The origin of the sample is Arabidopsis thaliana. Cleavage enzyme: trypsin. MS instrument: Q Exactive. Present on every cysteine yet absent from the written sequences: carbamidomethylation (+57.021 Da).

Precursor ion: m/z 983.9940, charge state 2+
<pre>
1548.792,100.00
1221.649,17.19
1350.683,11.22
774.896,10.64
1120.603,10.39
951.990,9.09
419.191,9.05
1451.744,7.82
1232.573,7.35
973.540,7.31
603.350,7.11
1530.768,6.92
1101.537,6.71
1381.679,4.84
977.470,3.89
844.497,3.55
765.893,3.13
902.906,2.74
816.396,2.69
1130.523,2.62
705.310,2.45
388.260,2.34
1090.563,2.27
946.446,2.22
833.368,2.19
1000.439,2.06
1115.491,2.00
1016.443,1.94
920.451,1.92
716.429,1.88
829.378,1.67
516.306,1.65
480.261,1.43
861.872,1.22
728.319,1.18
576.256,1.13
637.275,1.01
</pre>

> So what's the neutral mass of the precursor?
1965.973 Da, found by subtracting 1.00728 from the m/z and multiplying the difference by 2.

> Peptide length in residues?
Residue count: 18.

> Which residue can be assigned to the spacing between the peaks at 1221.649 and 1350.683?
Difference 129.034, in line with glutamate (E) (residue mass 129.043).

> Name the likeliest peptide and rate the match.
LTGM(ox)PTETFEQISQAVAK 99%

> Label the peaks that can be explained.
y(4)	388.260
b(4)	419.191
y(5)	516.306
y(6)	603.350
int PTETFE	705.310
y(7)	716.429
b(7)-H2O	728.319
y(14)-H2O^2	765.893
y(14)^2	774.896
b(8)-H2O	829.378
y(8)	844.497
p-CH4SO^2	951.990
y(9)	973.540
y(10)	1120.603
y(11)	1221.649
y(12)	1350.683
y(13)	1451.744
y(14)-H2O	1530.768
y(14)	1548.792

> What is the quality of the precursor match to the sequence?
Referenced to the computed m/z of 983.9931, the error is +0.9 ppm.

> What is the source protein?
Ribokinase (RBSK, A1A6H3), residues 262 to 279; it is shared, with other genes numbering 3.

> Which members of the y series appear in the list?
y4, y5, y6, y7, y8, y9, y10, y11, y12, y13 and y14.

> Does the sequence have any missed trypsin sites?
It has none.